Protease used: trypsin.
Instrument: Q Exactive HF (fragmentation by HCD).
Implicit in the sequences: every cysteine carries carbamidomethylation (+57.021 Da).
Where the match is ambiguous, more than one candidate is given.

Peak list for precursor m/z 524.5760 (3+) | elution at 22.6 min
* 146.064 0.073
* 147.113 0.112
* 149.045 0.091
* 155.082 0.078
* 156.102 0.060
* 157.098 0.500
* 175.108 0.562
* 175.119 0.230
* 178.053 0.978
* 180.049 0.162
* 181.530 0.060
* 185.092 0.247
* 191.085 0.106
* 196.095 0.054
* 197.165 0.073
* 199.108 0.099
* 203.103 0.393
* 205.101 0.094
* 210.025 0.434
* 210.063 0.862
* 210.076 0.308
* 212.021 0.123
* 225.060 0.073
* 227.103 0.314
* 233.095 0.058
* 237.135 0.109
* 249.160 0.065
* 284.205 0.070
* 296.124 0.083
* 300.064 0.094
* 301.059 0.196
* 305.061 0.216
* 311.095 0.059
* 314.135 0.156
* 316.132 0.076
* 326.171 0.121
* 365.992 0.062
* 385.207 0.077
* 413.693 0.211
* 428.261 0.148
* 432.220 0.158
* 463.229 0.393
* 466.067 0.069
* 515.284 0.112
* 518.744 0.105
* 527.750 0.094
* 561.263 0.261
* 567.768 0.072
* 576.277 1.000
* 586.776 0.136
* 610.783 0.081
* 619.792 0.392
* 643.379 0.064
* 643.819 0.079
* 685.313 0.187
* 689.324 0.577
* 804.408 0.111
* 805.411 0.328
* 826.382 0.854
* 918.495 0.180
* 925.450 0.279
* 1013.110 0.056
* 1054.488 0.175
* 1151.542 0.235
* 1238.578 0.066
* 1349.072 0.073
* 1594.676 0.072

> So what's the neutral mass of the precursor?
The expression (m/z − 1.00728) × 3 evaluates to 1570.706 Da.

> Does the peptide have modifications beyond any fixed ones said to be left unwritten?
Negative.

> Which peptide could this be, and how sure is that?
TTMSPEVHQEQER
Posterior probability: 0.99

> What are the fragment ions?
- 175.119: y1
- 432.220: y3
- 561.263: y4
- 689.324: y5
- 826.382: y6
- 413.693: y6++
- 925.450: y7
- 463.229: y7++
- 1054.488: y8
- 527.750: y8++
- 1151.542: y9
- 576.277: y9++
- 1238.578: y10
- 619.792: y10++
- 685.313: y11++
- 203.103: b2
- 518.744: y8-H2O++
- 567.768: y9-NH3++
- 610.783: y10-H2O++
- 185.092: b2-H2O
- 316.132: b3-H2O
- 175.108: a2
- 199.108: internal PE-CO
- 205.101: internal TM-CO
- 227.103: internal PE
- 233.095: internal TM
- 237.135: internal VH
- 296.124: internal SPE-H2O
- 314.135: internal SPE
- 326.171: internal PEV